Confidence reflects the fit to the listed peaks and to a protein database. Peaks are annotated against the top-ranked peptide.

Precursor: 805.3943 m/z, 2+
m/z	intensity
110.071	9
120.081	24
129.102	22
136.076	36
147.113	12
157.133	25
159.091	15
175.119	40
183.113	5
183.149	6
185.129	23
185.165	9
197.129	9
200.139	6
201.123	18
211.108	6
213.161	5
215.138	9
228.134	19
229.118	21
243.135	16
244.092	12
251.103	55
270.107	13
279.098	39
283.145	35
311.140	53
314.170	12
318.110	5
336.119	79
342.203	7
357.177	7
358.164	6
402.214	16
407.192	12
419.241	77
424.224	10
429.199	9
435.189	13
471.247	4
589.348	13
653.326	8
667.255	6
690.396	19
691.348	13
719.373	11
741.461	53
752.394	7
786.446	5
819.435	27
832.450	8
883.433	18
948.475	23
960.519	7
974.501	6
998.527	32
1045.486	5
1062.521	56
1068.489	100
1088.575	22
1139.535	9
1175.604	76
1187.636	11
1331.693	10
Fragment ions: 120.081 [immonium F], 136.076 [immonium Y], 175.119 [y1], 185.165 [int. VL-CO], 200.139 [int. LN-CO], 213.161 [int. VL], 228.134 [int. LN], 244.092 [int. NE], 251.103 [a2], 279.098 [b2], 318.110 [b3-H2O], 336.119 [b3], 357.177 [int. LNE], 402.214 [y3-NH3], 407.192 [a4], 419.241 [y3], 435.189 [b4], 589.348 [y5], 690.396 [y6], 819.435 [y7], 948.475 [y8], 1045.486 [y9-NH3], 1062.521 [y9], 1175.604 [y10], 1331.693 [y12]
Interpretation: DYGVLNEETGIPFR
Confidence: 99%
Modifications: none; Elemental formula: C72H108N18O24; Calculated mass: 1608.7784 Da; Explained intensity: 51%; Bonds covered: 10 of 13

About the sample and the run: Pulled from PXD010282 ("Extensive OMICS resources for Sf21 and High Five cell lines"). Species listed for the study: Spodoptera frugiperda and Trichoplusia ni. Conditions of this sample: strain: Sf21; material: cells; extract: tryptic peptides, high pH reversed-phase prefractionated; method: MaxQuant Andromeda peak list, HCD FTMS. Digested with trypsin. Processing: isotope clusters collapsed and converted to charge 1; other peaks left as measured.